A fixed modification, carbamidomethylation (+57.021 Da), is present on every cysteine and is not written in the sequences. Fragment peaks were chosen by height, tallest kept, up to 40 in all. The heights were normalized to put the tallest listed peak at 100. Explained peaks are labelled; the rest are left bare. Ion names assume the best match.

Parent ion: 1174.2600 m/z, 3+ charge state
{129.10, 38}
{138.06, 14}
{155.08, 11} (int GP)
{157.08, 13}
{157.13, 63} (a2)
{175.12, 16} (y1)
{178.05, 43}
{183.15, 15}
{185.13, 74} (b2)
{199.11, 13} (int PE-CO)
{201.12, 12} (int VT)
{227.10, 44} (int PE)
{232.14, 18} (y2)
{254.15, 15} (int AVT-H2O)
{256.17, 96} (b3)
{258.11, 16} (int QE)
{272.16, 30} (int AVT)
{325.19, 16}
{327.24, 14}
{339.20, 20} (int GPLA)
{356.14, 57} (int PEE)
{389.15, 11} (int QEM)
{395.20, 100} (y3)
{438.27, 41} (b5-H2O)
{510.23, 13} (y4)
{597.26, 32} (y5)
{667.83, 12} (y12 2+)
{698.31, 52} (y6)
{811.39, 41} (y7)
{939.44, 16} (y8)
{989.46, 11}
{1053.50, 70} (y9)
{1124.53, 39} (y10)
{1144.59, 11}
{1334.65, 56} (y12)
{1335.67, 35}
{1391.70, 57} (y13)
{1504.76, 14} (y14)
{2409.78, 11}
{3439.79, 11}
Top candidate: AIAVTVQEMVTKSNTSPEELGPLANQLTSDYGR isolated at M+1 - moderate or AIAVTVQ[Deamidated]EMVTKSNTSPEELGPLANQLTSDYGR - very weak
Precursor neutral mass: 3519.758 Da (M+1 peak)

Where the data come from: The sample was sourced from Homo sapiens. Proteins were cut into peptides with trypsin. Method used for fragmentation: HCD.